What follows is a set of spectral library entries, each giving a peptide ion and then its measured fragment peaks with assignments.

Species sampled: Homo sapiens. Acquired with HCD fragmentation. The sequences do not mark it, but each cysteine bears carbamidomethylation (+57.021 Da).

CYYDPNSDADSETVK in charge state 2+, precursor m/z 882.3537
(101.071, 2%)
(110.071, 2%)
(129.102, 9%) y1-H2O
(130.086, 4%) y1-NH3
(133.043, 10%) a1
(136.075, 18%) immonium Y
(147.113, 7%) y1
(175.118, 2%)
(205.096, 8%)
(212.103, 4%) int. PN
(215.139, 3%)
(233.092, 11%)
(246.182, 1%) y2
(249.159, 2%)
(251.084, 2%)
(277.153, 2%)
(279.075, 8%)
(296.105, 100%) a2
(299.136, 5%) int. PNS
(307.074, 1%)
(324.100, 40%) b2
(347.227, 4%) y3
(360.191, 2%)
(372.184, 2%)
(373.171, 4%)
(378.202, 5%)
(390.197, 4%)
(414.158, 5%) int. DPNS
(442.160, 2%) int. YYD
(459.169, 2%) a3
(469.152, 1%) b3-H2O
(470.137, 2%)
(476.268, 2%) y4
(487.164, 14%) b3
(503.278, 4%)
(563.301, 12%) y5
(581.763, 6%) y11^2
(584.183, 2%) b4-H2O
(585.165, 1%)
(600.224, 4%) int. PNSDAD
(602.191, 9%) b4
(604.327, 2%)
(605.334, 4%)
(678.330, 2%) y6
(734.365, 4%)
(749.359, 8%) y7
(754.852, 1%)
(816.299, 2%)
(863.471, 2%)
(864.396, 7%) y8
(880.469, 11%)
(899.344, 2%)
(900.327, 1%) b7
(951.418, 5%) y9
(1065.455, 5%) y10
(1078.586, 6%)
(1144.499, 4%) y11-H2O
(1145.490, 5%) y11-NH3
(1146.468, 1%)
(1162.518, 44%) y11
(1164.510, 4%)
(1277.538, 9%) y12
(1440.620, 8%) y13
(1441.599, 5%)
Match probability: 0.99

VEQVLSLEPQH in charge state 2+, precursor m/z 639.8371
(110.072, 11%) immonium H
(120.081, 4%)
(129.066, 4%)
(129.102, 7%)
(136.076, 7%)
(147.113, 7%)
(156.077, 32%) y1
(173.128, 16%)
(175.119, 4%)
(183.113, 7%)
(185.165, 4%) int. VL-CO
(187.144, 70%)
(200.139, 11%) int. QV-CO
(201.123, 28%) a2
(213.159, 6%) int. VL
(215.139, 21%)
(226.118, 17%) int. PQ
(228.134, 10%) int. QV
(229.118, 27%) b2
(240.097, 7%) int. EQ-H2O
(249.159, 5%)
(258.108, 11%) int. EQ
(267.109, 5%) y2-NH3
(272.163, 4%)
(275.171, 6%)
(310.139, 4%)
(328.150, 9%)
(339.166, 10%) b3-H2O
(357.176, 64%) b3
(359.191, 6%)
(363.177, 5%) y3-H2O
(381.187, 100%) y3
(385.171, 4%)
(411.222, 5%)
(428.252, 6%) a4
(438.235, 6%) b4-H2O
(456.245, 67%) b4
(470.265, 18%)
(492.219, 22%) y4-H2O
(510.228, 11%) y4
(516.777, 11%) y9-H2O^2
(587.286, 6%)
(623.315, 12%) y5
(652.363, 4%)
(658.351, 7%)
(668.358, 4%)
(687.378, 4%)
(692.336, 4%) y6-H2O
(702.398, 5%)
(710.346, 40%) y6
(771.437, 5%)
(791.370, 7%)
(805.413, 4%) y7-H2O
(823.430, 46%) y7
(842.474, 4%)
(892.423, 10%)
(922.501, 14%) y8
(939.529, 4%)
(993.467, 4%)
(1004.457, 4%)
(1033.537, 6%) y9-NH3
(1050.558, 4%) y9
(1064.473, 33%)
(1080.505, 9%)
Match probability: 0.99

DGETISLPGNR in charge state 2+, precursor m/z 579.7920
(120.081, 2%)
(129.102, 2%)
(130.050, 2%)
(136.076, 3%)
(145.061, 3%) a2
(147.113, 1%)
(171.149, 4%)
(173.056, 10%) b2
(175.119, 5%) y1
(187.071, 4%) int. GE
(187.144, 7%) int. TI-CO
(193.097, 10%)
(197.128, 2%) int. TI-H2O
(199.144, 2%)
(201.124, 1%) int. IS
(213.087, 6%) int. ET-H2O
(215.139, 3%) int. TI
(231.097, 5%) int. ET
(234.124, 2%)
(244.165, 2%)
(256.092, 1%)
(270.108, 5%) int. GET-H2O
(274.102, 3%) a3
(284.087, 4%) b3-H2O
(288.119, 3%) int. GET
(302.098, 16%) b3
(346.182, 2%) y3
(349.116, 2%)
(355.068, 2%)
(357.069, 2%)
(357.138, 2%)
(367.125, 6%)
(370.160, 4%)
(383.201, 3%)
(385.135, 29%) b4-H2O
(403.145, 13%) b4
(426.209, 9%) y4-NH3
(443.236, 66%) y4
(452.214, 3%)
(453.198, 3%)
(470.224, 5%)
(471.212, 3%)
(480.209, 2%)
(488.234, 2%)
(498.219, 8%) b5-H2O
(548.238, 2%)
(550.211, 2%)
(556.320, 16%) y5
(567.239, 7%)
(570.779, 2%)
(585.245, 4%) b6-H2O
(587.316, 4%)
(613.302, 2%)
(625.340, 2%) y6-H2O
(626.328, 2%) y6-NH3
(643.351, 100%) y6
(720.324, 3%)
(756.435, 29%) y7
(759.397, 1%)
(764.373, 1%)
(857.483, 23%) y8
(888.443, 1%)
(959.480, 5%)
(966.470, 4%)
Match probability: 0.99

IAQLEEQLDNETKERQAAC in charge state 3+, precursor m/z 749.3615
(101.071, 37%) immonium Q
(129.102, 8%)
(157.133, 41%) a2
(179.047, 20%) y1
(185.128, 43%) b2
(197.127, 13%)
(200.102, 16%) int. AQ
(201.123, 7%)
(214.155, 14%)
(225.121, 7%)
(229.153, 10%)
(246.126, 8%)
(279.133, 21%)
(313.185, 73%) b3
(369.139, 6%)
(381.256, 6%)
(471.217, 9%) int. QLDN
(482.223, 8%)
(509.226, 12%)
(603.767, 8%)
(605.280, 13%) y5
(661.289, 21%) y11^2
(676.309, 6%)
(681.981, 48%)
(695.977, 6%)
(706.334, 8%)
(717.827, 32%) y12^2
(731.392, 6%)
(732.352, 6%)
(734.319, 11%) y6
(773.345, 16%) y13-NH3^2
(781.860, 32%) y13^2
(782.844, 7%)
(837.377, 12%) y14-H2O^2
(846.383, 72%) y14^2
(862.410, 9%) y7
(878.453, 6%)
(893.411, 7%)
(901.898, 12%) y15-H2O^2
(902.394, 22%) y15-NH3^2
(910.902, 100%) y15^2
(933.936, 6%)
(958.944, 7%)
(959.441, 12%)
(963.456, 17%) y8
(967.445, 94%) y16^2
(986.424, 10%)
(1022.469, 15%) y17-H2O^2
(1022.964, 53%) y17-NH3^2
(1031.473, 40%) y17^2
(1035.521, 8%)
(1049.475, 13%)
(1050.458, 6%)
(1057.984, 7%) y18-H2O^2
(1066.993, 47%) y18^2
(1081.956, 6%)
(1092.510, 7%) y9
(1119.930, 5%)
(1206.569, 9%)
(1218.881, 8%)
(1321.578, 25%) y11
(1322.548, 9%)
(1434.655, 10%) y12
(1435.682, 6%)
Match probability: 0.99